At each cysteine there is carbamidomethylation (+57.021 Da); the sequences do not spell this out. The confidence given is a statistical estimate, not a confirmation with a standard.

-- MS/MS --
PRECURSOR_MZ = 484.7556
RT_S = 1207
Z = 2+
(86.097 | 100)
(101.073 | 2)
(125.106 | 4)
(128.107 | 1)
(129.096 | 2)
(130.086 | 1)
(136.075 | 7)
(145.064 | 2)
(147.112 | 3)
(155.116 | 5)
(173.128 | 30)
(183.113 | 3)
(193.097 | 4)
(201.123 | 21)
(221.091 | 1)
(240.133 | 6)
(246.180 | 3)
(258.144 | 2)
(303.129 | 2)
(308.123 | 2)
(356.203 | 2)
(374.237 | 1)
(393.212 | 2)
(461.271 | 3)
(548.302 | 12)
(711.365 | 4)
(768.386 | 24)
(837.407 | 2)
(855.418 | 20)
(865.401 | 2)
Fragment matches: imm. L/I at 86.097 | y1-NH3 at 130.086 | imm. Y at 136.075 | y1 at 147.112 | a2 at 173.128 | b2-H2O at 183.113 | internal-GY-CO at 193.097 | b2 at 201.123 | internal-GY at 221.091 | b3-H2O at 240.133 | y2 at 246.180 | b3 at 258.144 | internal-SSQ at 303.129 | internal-SGY at 308.123 | y3 at 374.237 | y4 at 461.271 | y5 at 548.302 | y6 at 711.365 | y7 at 768.386 | y8-H2O at 837.407 | y8 at 855.418
ID: LSGYSSQVK (0.99)
Mods: none
Formula: C42H69N11O15
Precursor mass error: -0.8 ppm
Explained intensity: 93%
Precursor neutral mass: 967.497 Da

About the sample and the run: The specimen is from Musa AAB Group. Conditions of this sample: material: fruit pulp; extract: phenol extraction, ammonium acetate precipitation, tryptic digest. Digested with trypsin. The mass spectrometer used for acquisition was Q Exactive.